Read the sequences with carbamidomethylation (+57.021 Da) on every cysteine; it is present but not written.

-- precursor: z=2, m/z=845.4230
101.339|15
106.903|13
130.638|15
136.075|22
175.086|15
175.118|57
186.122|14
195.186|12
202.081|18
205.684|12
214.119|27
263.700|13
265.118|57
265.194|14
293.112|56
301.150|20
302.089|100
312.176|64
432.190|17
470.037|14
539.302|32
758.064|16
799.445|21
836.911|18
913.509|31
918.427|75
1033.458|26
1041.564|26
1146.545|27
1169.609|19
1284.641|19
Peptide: EYLDQQNFIQVHR
Confidence: 0.99
Error: +2.6 ppm
Cleavages seen: 8 of 12
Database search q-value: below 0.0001
Protein match: DNA-binding response regulator (BSQ49_11700, A0A3Q8CEQ3)
Position in protein: 184-196
Measured neutral mass: 1688.831 Da
Fragment matches:
136.08,imm Y
175.12,y1
265.12,a2
293.11,b2
312.18,y2
539.30,y4
799.45,y6
836.91,parent-NH3^2
1041.56,y8
1169.61,y9
1284.64,y10

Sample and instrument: Cultures TCA-precipitated, acetone washed, urea lysis with glass-bead disruption, DTT reduction, chloroacetamide alkylation, trypsin digestion, C18 desalting; nanoLC C18 120 min gradient on Q Exactive HF, data-dependent HCD, label-free. Recorded for this sample: organism: Liquorilactobacillus hordei; strain: TMW 1.1822; material: whole culture cells; treatment: none (single culture); time: 10 hour; medium: water kefir medium. For digestion, trypsin was used. Acquired on Q Exactive HF with HCD.